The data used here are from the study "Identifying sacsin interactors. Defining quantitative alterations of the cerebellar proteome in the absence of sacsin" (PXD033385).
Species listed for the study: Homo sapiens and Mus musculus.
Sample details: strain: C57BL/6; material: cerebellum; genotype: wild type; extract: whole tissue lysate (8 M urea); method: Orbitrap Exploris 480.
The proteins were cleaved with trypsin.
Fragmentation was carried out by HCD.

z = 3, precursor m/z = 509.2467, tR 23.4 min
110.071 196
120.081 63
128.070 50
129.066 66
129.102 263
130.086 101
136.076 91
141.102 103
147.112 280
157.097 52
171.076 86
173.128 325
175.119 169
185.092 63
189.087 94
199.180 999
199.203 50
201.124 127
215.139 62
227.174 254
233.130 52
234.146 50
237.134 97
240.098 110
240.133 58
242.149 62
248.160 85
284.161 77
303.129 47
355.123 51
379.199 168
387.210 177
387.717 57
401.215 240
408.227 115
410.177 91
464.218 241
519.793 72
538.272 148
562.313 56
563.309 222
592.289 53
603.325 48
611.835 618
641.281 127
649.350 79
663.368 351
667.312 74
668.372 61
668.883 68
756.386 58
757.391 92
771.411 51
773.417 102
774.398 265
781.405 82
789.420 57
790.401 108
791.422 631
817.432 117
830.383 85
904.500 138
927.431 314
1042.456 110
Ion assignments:
110.071: immonium H
136.076: immonium Y
175.119: y1
199.180: a2
227.174: b2
401.215: y3
464.218: y7^2
538.272: y4
641.281: y10-H2O^2
667.312: y5
830.383: y6
927.431: y7
1042.456: y8
Likeliest peptide: LIEQDPYEHPER
Probability: 0.99
Modifications: none
Molecular formula: C67H100N18O23
Bond coverage: 8 of 11
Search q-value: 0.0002
Protein match: Tyrosine-protein phosphatase non-receptor type 23 (Ptpn23, Q6PB44)
Neutral mass: 1524.718 Da
Order not shown by the fragments: E3-Q4, P10-E11